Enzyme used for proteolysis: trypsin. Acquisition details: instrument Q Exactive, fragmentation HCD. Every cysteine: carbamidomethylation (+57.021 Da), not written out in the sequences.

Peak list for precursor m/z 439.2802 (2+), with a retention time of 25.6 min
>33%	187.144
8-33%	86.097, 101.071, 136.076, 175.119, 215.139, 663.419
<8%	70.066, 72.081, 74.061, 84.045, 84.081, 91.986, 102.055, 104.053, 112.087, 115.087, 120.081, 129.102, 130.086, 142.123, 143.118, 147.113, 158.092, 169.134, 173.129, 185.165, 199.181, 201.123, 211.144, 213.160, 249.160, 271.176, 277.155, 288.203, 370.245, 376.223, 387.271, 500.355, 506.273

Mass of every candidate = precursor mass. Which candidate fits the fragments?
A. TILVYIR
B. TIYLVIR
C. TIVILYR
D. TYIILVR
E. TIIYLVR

B

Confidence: 99%
Peak annotations: y1 175.12; y2 288.20; y3 387.27; y4 500.36; y5 663.42; b2 215.14; y1-NH3 158.09; y2-NH3 271.18; y3-NH3 370.25; a1 74.06; a2 187.14; internal LV-CO 185.17; internal LV 213.16; internal IY-CO 249.16; internal IY 277.16; internal YLV 376.22; imm V 72.08; imm L/I 86.10; imm R-NH3 112.09; imm Y 136.08